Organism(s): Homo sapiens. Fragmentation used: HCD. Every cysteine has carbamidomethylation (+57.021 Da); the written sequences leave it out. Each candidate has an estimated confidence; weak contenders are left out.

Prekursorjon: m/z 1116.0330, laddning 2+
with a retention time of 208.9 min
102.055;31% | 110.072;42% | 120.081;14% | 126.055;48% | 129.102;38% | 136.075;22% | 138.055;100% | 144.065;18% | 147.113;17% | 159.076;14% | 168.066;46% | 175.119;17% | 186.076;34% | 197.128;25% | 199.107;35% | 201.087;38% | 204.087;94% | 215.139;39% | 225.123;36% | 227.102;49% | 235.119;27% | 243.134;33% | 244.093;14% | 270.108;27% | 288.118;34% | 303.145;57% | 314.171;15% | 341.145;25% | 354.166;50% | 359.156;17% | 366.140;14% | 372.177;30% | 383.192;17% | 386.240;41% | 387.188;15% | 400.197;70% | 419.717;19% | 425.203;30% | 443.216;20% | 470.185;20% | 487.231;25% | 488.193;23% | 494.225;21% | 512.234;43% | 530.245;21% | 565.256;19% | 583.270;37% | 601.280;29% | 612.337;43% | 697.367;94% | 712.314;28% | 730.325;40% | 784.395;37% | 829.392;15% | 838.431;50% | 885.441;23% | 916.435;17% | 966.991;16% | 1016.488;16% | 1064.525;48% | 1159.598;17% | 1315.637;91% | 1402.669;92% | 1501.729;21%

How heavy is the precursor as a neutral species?
The value is 2230.051 Da, the product of (m/z − 1.00728) and 2.

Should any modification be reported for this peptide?
No modifications to list.

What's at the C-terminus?
Phenylalanine (F)

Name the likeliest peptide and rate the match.
EIEASAEVSPTTMTSPISPHF [99%]

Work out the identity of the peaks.
y6 at 697.367, y13 at 1402.669, y12 at 1315.637, y3 at 400.197, y2 at 303.145, b3-H2O at 354.166, b5-H2O at 512.234, H immonium at 110.072, b7 at 730.325, a2 at 215.139, int EA at 201.087, b6-H2O at 583.270, y7 at 784.395, b2-H2O at 225.123, int PT at 199.107, int EAS at 288.118, b2 at 243.134, a1 at 102.055, b4-H2O at 425.203, b3 at 372.177, b6 at 601.280, b7-H2O at 712.314, int EAS-H2O at 270.108, int PH at 235.119, y4 at 487.231, y8 at 885.441, y14 at 1501.729, b5 at 530.245, b4 at 443.216, b9 at 916.435, int EASA at 359.156, y9 at 1016.488, b8 at 829.392, int IEA at 314.171, int SAEV at 387.188, int AS at 159.076, F immonium at 120.081

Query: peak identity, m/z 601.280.
m/z: 601.280 | Ion: b6 | Description: the first 6 residues (EIEASA), charge 1+